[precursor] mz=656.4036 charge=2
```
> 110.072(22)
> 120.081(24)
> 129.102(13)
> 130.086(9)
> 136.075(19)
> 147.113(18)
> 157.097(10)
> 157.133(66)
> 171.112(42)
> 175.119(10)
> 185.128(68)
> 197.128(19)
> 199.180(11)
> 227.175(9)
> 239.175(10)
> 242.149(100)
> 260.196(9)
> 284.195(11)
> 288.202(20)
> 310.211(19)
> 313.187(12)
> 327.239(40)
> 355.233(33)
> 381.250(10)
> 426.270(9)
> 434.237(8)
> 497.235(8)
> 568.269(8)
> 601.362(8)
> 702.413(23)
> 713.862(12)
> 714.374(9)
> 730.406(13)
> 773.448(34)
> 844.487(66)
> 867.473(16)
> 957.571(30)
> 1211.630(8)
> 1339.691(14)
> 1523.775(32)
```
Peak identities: [(147.113, "y(1)"), (260.196, "y(2)"), (702.413, "y(7)"), (773.448, "y(8)"), (844.487, "y(9)"), (957.571, "y(10)"), (171.112, "b(2)"), (242.149, "b(3)"), (355.233, "b(4)"), (129.102, "y(1)-H2O"), (130.086, "y(1)-NH3"), (327.239, "a(4)"), (157.133, "internal AL-CO"), (185.128, "internal AL"), (199.180, "internal LL-CO"), (227.175, "internal LL"), (284.195, "internal AVI"), (313.187, "internal LAAG")]
Interpretation: LGALLAAGNTAVIK
Posterior probability: 0.99
Calculated monoisotopic mass: 1310.7922 Da
Intensity explained: 66%
Protein: Succinate-semialdehyde dehydrogenase (DASC09_010350, A0AAV5QH55)
Order not shown by the fragments: L1-G2, G8-V12

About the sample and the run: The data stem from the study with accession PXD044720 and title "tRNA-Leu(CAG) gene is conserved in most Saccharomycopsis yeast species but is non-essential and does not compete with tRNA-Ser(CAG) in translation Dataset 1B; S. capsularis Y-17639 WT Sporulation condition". The sample under study is from Saccharomycopsis capsularis. Sample conditions: strain: Y-17639; genotype: wild type; material: cells; medium: YM agar; time: 24 days; condition: sporulation. The sample was digested using trypsin. The measurements were made on Q Exactive. Fragment m/z values are singly charged equivalents where a charge could be assigned, and as recorded otherwise.